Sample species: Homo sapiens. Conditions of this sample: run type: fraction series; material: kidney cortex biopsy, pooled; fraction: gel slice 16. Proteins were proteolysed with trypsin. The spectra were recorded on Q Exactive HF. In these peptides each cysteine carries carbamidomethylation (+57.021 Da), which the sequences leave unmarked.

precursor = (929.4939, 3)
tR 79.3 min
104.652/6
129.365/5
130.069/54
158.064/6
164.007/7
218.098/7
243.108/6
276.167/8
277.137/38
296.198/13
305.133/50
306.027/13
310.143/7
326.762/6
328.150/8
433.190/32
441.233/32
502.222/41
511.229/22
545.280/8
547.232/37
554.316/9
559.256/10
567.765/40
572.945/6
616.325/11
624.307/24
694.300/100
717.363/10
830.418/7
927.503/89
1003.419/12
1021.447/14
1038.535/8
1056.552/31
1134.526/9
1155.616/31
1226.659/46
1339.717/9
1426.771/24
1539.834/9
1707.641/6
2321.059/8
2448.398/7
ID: (+26)-MFQNFPTELLLSLAVEPLTANFHK
Estimated probability: 90%
PTMs: an acetaldehyde adduct on the N-terminus; Calculated monoisotopic mass: 2785.4513 Da; Mass error: +3.1 ppm; Matched intensity: 74%; Bonds covered: 17 of 23; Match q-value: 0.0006; Residues whose order the peaks leave open: P6-E8, P17-L18, N21-K24
Peak labels:
545.28 y4+
616.33 y5+
717.36 y6+
927.50 y8+
1056.55 y9+
1155.62 y10+
1226.66 y11+
1339.72 y12+
1426.77 y13+
1539.83 y14+
158.06 b1+
305.13 b2+
433.19 b3+
547.23 b4+
694.30 b5+
1021.45 b8+
1134.53 b9+
1038.54 y9-H2O+
1003.42 b8-H2O+
130.07 a1+
277.14 a2+
243.11 internal QN
328.15 internal PTE
441.23 internal PTEL
554.32 internal PTELL